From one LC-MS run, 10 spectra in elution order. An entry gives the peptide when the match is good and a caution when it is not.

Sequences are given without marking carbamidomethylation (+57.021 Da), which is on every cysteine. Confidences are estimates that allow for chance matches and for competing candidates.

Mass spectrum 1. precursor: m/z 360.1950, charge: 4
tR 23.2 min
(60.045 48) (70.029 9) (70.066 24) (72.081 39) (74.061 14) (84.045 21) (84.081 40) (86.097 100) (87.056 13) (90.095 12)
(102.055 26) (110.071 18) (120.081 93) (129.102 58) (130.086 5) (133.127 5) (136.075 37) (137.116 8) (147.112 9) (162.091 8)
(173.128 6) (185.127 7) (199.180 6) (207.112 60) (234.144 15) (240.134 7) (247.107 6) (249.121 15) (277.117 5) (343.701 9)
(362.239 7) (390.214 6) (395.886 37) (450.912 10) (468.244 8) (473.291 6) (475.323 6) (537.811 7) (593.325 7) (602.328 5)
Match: SFEEKVENLKSK - almost certain
Theoretical neutral mass: 1436.7511 Da
Annotated peaks: 147.112 -> y(1)+ | 74.061 -> y(1)++ | 234.144 -> y(2)+ | 362.239 -> y(3)+ | 475.323 -> y(4)+ | 473.291 -> y(8)++ | 537.811 -> y(9)++ | 602.328 -> y(10)++ | 450.912 -> y(11)+++ | 129.102 -> y(1)-H2O+ | 130.086 -> y(1)-NH3+ | 593.325 -> y(10)-H2O++ | 60.045 -> a(1)+ | 207.112 -> a(2)+ | 249.121 -> int. FE-CO | 277.117 -> int. FE | 72.081 -> immonium V | 84.045 -> immonium E-H2O | 84.081 -> immonium K-NH3 | 86.097 -> immonium L/I | 87.056 -> immonium N | 102.055 -> immonium E | 120.081 -> immonium F

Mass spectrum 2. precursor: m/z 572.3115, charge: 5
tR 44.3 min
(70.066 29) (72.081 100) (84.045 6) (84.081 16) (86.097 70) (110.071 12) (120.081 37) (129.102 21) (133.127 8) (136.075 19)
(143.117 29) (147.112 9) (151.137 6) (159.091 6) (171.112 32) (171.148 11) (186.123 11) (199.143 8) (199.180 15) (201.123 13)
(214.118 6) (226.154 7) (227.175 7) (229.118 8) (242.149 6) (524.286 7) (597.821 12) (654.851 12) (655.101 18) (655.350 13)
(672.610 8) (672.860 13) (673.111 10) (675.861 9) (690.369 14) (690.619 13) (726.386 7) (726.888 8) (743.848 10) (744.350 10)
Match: VAAPKHWM(ox)LDKLTGVFAPRPSTGPHK - highly likely
Theoretical neutral mass: 2856.5221 Da
Annotated peaks: 147.112 -> y(1)+ | 524.286 -> y(10)++ | 597.821 -> y(11)++ | 675.861 -> y(13)++ | 726.386 -> y(14)++ | 171.112 -> b(2)+ | 242.149 -> b(3)+ | 129.102 -> y(1)-H2O+ | 143.117 -> a(2)+ | 201.123 -> int. LD-CO | 226.154 -> int. PK | 229.118 -> int. LD | 70.066 -> immonium P | 72.081 -> immonium V | 84.081 -> immonium K-NH3 | 86.097 -> immonium L/I | 110.071 -> immonium H | 120.081 -> immonium F | 159.091 -> immonium W | 726.888 -> y(14)++ iso1

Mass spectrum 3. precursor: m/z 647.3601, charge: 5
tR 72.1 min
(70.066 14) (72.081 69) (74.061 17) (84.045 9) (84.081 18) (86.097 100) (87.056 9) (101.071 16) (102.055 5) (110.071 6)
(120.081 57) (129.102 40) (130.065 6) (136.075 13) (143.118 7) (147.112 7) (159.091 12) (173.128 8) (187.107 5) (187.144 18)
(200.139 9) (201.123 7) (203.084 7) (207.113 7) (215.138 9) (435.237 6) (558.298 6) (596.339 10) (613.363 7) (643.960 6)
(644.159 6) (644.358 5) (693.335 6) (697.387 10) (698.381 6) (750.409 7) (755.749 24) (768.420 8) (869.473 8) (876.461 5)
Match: KLGINSLQELKQNIAKGWQDVTATSAYKK - highly likely
Theoretical neutral mass: 3231.7616 Da
Annotated peaks: 147.112 -> y(1)+ | 74.061 -> y(1)++ | 596.339 -> y(5)+ | 697.387 -> y(6)+ | 768.420 -> y(7)+ | 869.473 -> y(8)+ | 435.237 -> y(8)++ | 613.363 -> b(6)+ | 755.749 -> b(20)+++ | 129.102 -> y(1)-H2O+ | 750.409 -> y(7)-H2O+ | 643.960 -> p-NH3^5 | 173.128 -> int. SL-CO | 200.139 -> int. AK | 201.123 -> int. SL | 72.081 -> immonium V | 84.045 -> immonium E-H2O | 84.081 -> immonium K-NH3 | 86.097 -> immonium L/I | 87.056 -> immonium N | 101.071 -> immonium Q | 102.055 -> immonium E | 136.075 -> immonium Y | 159.091 -> immonium W | 644.159 -> p-NH3^5 iso1 | 644.358 -> p-NH3^5 iso2

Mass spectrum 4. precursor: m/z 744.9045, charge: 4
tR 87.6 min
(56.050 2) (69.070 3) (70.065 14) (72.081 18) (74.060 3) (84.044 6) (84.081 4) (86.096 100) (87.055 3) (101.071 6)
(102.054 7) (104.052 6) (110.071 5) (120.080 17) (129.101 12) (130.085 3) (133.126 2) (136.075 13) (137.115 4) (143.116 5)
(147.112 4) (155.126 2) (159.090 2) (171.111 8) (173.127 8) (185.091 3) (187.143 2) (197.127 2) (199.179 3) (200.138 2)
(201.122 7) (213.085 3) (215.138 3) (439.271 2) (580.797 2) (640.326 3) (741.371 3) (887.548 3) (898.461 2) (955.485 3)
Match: LGINSLQELKQNIAKGWQDVTATSAYK - about even
Annotated peaks: 147.112 -> y(1)+ | 74.060 -> y(1)++ | 640.326 -> y(6)+ | 741.371 -> y(7)+ | 898.461 -> y(24)+++ | 171.111 -> b(2)+ | 129.101 -> y(1)-H2O+ | 130.085 -> y(1)-NH3+ | 143.116 -> a(2)+ | 173.127 -> int. SL-CO | 200.138 -> int. AK | 201.122 -> int. SL | 72.081 -> immonium V | 84.044 -> immonium E-H2O | 84.081 -> immonium K-NH3 | 86.096 -> immonium L/I | 87.055 -> immonium N | 101.071 -> immonium Q | 102.054 -> immonium E | 136.075 -> immonium Y | 159.090 -> immonium W

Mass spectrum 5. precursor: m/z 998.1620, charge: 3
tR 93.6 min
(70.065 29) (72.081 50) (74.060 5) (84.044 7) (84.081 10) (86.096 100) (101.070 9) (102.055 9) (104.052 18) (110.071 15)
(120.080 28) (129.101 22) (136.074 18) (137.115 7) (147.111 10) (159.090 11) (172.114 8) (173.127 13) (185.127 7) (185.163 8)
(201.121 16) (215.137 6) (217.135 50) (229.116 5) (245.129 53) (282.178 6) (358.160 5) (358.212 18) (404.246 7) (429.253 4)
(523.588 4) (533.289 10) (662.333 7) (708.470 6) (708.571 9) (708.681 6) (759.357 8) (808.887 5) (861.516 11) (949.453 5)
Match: MLLADQGQSWKEEVVTVETWQ(deam)EGSLK - highly likely
Theoretical neutral mass: 2991.4536 Da
Annotated peaks: 147.111 -> y(1)+ | 74.060 -> y(1)++ | 404.246 -> y(4)+ | 533.289 -> y(5)+ | 662.333 -> y(6)+ | 949.453 -> y(8)+ | 245.129 -> b(2)+ | 358.212 -> b(3)+ | 429.253 -> b(4)+ | 129.101 -> y(1)-H2O+ | 217.135 -> a(2)+ | 173.127 -> int. VT-CO | 185.127 -> int. LA | 201.121 -> int. VT | 229.116 -> int. EV | 358.160 -> int. EEV | 72.081 -> immonium V | 84.044 -> immonium E-H2O | 84.081 -> immonium K-NH3 | 86.096 -> immonium L/I | 101.070 -> immonium Q | 102.055 -> immonium E | 104.052 -> immonium M | 159.090 -> immonium W

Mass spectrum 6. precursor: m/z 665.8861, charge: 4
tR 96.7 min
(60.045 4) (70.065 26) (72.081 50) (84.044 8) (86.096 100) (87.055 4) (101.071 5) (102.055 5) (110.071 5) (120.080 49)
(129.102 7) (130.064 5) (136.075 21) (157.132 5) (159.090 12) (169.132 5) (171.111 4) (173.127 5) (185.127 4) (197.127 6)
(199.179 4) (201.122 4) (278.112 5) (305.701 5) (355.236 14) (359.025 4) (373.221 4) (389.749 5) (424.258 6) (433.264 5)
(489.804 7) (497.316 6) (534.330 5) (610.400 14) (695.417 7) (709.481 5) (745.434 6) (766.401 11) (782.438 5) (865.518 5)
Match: RGAVILVSSIAAYNPVVALGVYNVSK - about even
Annotated peaks: 766.401 -> y(7)+ | 497.316 -> b(5)+ | 610.400 -> b(6)+ | 305.701 -> b(6)++ | 355.236 -> b(7)++ | 534.330 -> b(11)++ | 129.102 -> y(1)-H2O+ | 389.749 -> b(8)-H2O++ | 865.518 -> b(9)-H2O+ | 433.264 -> b(9)-H2O++ | 489.804 -> b(10)-H2O++ | 157.132 -> int. IA-CO | 169.132 -> int. PV-CO | 171.111 -> int. AV | 173.127 -> int. SI-CO | 185.127 -> int. IA | 197.127 -> int. PV | 201.122 -> int. SI | 278.112 -> int. YN | 60.045 -> immonium S | 70.065 -> immonium P | 72.081 -> immonium V | 86.096 -> immonium L/I | 87.055 -> immonium N | 136.075 -> immonium Y

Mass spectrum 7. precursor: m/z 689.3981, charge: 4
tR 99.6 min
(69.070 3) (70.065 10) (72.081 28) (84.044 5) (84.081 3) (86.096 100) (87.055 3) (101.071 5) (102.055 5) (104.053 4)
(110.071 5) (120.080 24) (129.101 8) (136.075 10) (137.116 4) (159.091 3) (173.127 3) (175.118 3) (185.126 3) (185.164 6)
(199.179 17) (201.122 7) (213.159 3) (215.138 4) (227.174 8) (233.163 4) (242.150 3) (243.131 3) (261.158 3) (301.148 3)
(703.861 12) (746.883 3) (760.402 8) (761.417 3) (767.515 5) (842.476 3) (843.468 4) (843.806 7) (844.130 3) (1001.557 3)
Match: ILSVNVKSPALLLSQLLPYMENRR - about even
Annotated peaks: 175.118 -> y(1)+ | 703.861 -> y(11)++ | 760.402 -> y(12)++ | 843.468 -> y(22)+++ | 227.174 -> b(2)+ | 199.179 -> a(2)+ | 173.127 -> int. LS-CO | 185.126 -> int. AL | 201.122 -> int. LS | 242.150 -> int. QL | 301.148 -> int. SVN | 70.065 -> immonium P | 72.081 -> immonium V | 84.044 -> immonium E-H2O | 84.081 -> immonium K-NH3 | 86.096 -> immonium L/I | 87.055 -> immonium N | 101.071 -> immonium Q | 102.055 -> immonium E | 104.053 -> immonium M | 136.075 -> immonium Y | 843.806 -> y(22)+++ iso1

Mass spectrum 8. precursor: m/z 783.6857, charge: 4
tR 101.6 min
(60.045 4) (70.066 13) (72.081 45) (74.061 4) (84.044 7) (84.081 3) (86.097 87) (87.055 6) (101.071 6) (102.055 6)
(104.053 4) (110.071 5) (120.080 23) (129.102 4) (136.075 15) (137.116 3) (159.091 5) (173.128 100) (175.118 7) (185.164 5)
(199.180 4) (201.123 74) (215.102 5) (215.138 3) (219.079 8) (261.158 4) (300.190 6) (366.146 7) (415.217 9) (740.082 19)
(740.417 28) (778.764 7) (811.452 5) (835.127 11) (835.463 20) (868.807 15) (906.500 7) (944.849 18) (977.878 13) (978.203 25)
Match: SLVDLTAVDVPTRQNRFEIVYNLLSLR - highly likely
Theoretical neutral mass: 3130.7139 Da
Annotated peaks: 175.118 -> y(1)+ | 740.082 -> y(18)+++ | 811.452 -> y(20)+++ | 835.127 -> y(21)+++ | 868.807 -> y(22)+++ | 906.500 -> y(23)+++ | 944.849 -> y(24)+++ | 977.878 -> y(25)+++ | 201.123 -> b(2)+ | 300.190 -> b(3)+ | 415.217 -> b(4)+ | 60.045 -> a(1)+ | 173.128 -> a(2)+ | 215.102 -> int. VD | 215.138 -> int. LT | 70.066 -> immonium P | 72.081 -> immonium V | 74.061 -> immonium T | 84.044 -> immonium E-H2O | 86.097 -> immonium L/I | 87.055 -> immonium N | 101.071 -> immonium Q | 102.055 -> immonium E | 120.080 -> immonium F | 136.075 -> immonium Y | 740.417 -> y(18)+++ iso1 | 835.463 -> y(21)+++ iso1

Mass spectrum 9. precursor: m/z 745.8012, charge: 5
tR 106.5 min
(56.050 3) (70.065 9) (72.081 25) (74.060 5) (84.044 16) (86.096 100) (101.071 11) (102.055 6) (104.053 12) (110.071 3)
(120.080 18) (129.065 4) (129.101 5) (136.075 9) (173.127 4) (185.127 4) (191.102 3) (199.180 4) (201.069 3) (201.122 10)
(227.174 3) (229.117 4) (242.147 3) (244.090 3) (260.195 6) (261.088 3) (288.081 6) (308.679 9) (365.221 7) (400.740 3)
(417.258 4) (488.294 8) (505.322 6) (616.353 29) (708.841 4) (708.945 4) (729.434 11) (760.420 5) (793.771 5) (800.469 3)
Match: RLFAQLAGDDMEVSATELMNILNKVVTRHPDLK - highly likely
Theoretical neutral mass: 3723.9440 Da
Annotated peaks: 74.060 -> y(1)++ | 260.195 -> y(2)+ | 760.420 -> y(20)+++ | 417.258 -> b(3)+ | 488.294 -> b(4)+ | 616.353 -> b(5)+ | 308.679 -> b(5)++ | 729.434 -> b(6)+ | 365.221 -> b(6)++ | 800.469 -> b(7)+ | 400.740 -> b(7)++ | 129.101 -> y(1)-H2O+ | 129.065 -> int. AG | 173.127 -> int. VT-CO | 185.127 -> int. LA | 199.180 -> int. IL-CO | 201.122 -> int. VT | 227.174 -> int. IL | 229.117 -> int. EV | 242.147 -> int. QL | 244.090 -> int. AGD | 261.088 -> int. ME | 288.081 -> int. GDD | 70.065 -> immonium P | 72.081 -> immonium V | 84.044 -> immonium E-H2O | 86.096 -> immonium L/I | 101.071 -> immonium Q | 102.055 -> immonium E | 104.053 -> immonium M | 110.071 -> immonium H | 120.080 -> immonium F

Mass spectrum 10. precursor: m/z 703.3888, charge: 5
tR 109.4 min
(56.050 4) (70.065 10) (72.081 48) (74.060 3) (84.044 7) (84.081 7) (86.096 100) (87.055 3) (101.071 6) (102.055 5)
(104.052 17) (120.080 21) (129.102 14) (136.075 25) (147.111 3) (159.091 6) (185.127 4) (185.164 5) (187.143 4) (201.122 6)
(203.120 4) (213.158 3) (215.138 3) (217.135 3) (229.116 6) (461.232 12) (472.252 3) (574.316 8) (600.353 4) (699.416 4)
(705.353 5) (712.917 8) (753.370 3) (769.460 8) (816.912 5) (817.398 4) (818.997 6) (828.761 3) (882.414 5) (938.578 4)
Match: ALRNLGSLLKPGGFLVIMDALKSSYYMIGEQK - highly likely
Theoretical neutral mass: 3511.8935 Da
Annotated peaks: 147.111 -> y(1)+ | 74.060 -> y(1)++ | 461.232 -> y(4)+ | 574.316 -> y(5)+ | 705.353 -> y(6)+ | 882.414 -> y(15)++ | 185.127 -> b(2)+ | 938.578 -> b(9)+ | 712.917 -> b(14)++ | 769.460 -> b(15)++ | 818.997 -> b(16)++ | 129.102 -> y(1)-H2O+ | 185.164 -> int. LV-CO | 201.122 -> int. SL | 213.158 -> int. LV | 472.252 -> int. PGGFL | 70.065 -> immonium P | 72.081 -> immonium V | 84.044 -> immonium E-H2O | 84.081 -> immonium K-NH3 | 86.096 -> immonium L/I | 87.055 -> immonium N | 101.071 -> immonium Q | 102.055 -> immonium E | 104.052 -> immonium M | 120.080 -> immonium F | 136.075 -> immonium Y

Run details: The sample under study is from Homo sapiens. The study maps where in the cell proteins are degraded by the proteasome in U2OS osteosarcoma cells. It combines proteasome inhibitor treatment with SILAC quantitative proteomics and subcellular fractionation into nuclear, cytosolic, membrane and cytoskeletal compartments, followed by protein or peptide fractionation before LC-MS. Sample conditions: strain: U2OS; material: cells; method: SILAC labelling, Q Exactive. Proteins were proteolysed with trypsin. Spectra were acquired by HCD fragmentation.